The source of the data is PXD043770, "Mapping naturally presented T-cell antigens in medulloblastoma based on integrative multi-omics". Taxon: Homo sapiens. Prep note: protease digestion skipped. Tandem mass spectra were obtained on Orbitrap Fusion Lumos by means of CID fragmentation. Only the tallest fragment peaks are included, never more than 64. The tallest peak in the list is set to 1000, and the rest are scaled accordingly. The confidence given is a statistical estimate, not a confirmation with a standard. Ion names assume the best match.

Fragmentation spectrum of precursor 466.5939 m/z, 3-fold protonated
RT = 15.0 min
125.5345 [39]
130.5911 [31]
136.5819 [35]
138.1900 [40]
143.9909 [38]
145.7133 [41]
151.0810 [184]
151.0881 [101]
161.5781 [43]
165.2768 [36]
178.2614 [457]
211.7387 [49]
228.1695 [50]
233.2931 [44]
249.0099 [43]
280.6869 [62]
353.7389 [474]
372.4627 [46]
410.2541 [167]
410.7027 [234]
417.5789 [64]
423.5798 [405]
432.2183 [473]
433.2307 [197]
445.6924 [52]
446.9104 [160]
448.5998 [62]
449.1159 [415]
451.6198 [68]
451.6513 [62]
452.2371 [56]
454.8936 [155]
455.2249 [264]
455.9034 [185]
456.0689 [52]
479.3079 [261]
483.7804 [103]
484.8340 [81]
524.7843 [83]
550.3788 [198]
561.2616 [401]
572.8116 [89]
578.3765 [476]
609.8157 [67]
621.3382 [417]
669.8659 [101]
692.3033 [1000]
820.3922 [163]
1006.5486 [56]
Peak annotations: 432.2183 is y3, 561.2616 is y4, 692.3033 is y5, 820.3922 is y6, 410.7027 is y6 2+, 572.8116 is y9 2+, 621.3382 is y10 2+, 479.3079 is b4, 578.3765 is b5, 353.7389 is b6 2+, 483.7804 is b8 2+, 280.6869 is b5-H2O 2+, 410.2541 is b7-H2O 2+, 550.3788 is a5, 228.1695 is internal KV
Best hit: RPPKVKMEQRE
Probability: 99%
Competing matches: none close
Molecular formula: C59H104N20O17S; Calculated mass: 1396.7609 Da; Protein: DnaJ homolog subfamily C member 8 (DNAJC8, O75937); Taxon: Homo sapiens; Order not fixed by the main ion series: P3-K4, Q9-E11